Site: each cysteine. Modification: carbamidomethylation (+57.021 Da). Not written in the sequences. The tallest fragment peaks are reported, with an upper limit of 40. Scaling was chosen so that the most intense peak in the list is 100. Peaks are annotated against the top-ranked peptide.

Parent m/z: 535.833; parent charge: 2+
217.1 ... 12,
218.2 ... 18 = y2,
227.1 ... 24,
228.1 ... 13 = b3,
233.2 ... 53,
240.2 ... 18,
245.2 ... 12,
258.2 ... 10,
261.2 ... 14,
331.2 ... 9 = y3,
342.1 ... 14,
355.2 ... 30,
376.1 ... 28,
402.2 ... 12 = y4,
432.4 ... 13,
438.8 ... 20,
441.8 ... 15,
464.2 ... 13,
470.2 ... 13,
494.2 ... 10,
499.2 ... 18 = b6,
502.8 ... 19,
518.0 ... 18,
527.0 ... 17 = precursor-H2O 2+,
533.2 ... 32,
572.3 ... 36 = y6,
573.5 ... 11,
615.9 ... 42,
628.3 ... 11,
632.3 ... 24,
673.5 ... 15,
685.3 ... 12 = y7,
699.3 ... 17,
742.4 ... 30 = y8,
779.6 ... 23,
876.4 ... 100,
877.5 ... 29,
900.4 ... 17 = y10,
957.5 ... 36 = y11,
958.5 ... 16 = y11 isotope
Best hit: LGGTGLGLAIAK
How sure: confident, 99%
PTMs: none
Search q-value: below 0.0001
Protein match: Sensor histidine kinase WalK (walK, Q45614)
Protein positions: 561-572
Protein's organism: Bacillus subtilis
Order taken from the database: G7-L8, A11-K12

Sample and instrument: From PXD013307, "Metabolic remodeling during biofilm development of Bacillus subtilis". Sample: Bacillus subtilis subsp. subtilis NCIB 3610 = ATCC 6051 = DSM 10. Sample details: strain: NCIB 3610; material: pellicle biofilm cells; time: 28 h. Cleaved with trypsin. Peptides were fragmented with HCD. Fragment tolerance: 0.5 m/z.